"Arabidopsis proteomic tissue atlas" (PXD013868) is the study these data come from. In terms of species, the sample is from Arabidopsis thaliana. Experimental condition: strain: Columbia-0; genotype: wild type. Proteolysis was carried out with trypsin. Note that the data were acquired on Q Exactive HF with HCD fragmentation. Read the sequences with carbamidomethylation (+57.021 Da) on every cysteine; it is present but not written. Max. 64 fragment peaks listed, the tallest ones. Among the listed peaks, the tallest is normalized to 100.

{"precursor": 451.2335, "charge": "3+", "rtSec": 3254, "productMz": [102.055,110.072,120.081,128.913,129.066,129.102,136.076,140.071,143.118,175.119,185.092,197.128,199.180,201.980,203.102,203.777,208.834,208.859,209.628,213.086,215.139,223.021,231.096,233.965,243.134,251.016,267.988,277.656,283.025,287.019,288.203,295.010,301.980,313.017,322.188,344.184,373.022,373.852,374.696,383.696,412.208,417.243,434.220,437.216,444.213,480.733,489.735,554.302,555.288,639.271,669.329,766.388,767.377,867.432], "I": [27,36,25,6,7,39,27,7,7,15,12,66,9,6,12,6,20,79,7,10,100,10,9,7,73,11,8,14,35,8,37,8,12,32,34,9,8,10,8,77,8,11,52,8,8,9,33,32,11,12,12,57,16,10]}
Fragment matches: y1 = 175.119, y2 = 288.203, y3 = 417.243, y4 = 554.302, y4^2 = 277.656, y5 = 669.329, y6 = 766.388, y6^2 = 383.696, y7 = 867.432, y7^2 = 434.220, y9^2 = 555.288, b2 = 243.134, y8-18^2 = 489.735, a1 = 102.055, a2 = 215.139, int(PD-28) = 185.092, int(ET-28) = 203.102, int(PD) = 213.086, int(ET) = 231.096, int(LET) = 344.184, immonium H = 110.072
Peptide call: ELLETPDHEIR - 99%
Molecular formula: C58H94N16O21
Neutral mass: 1350.679 Da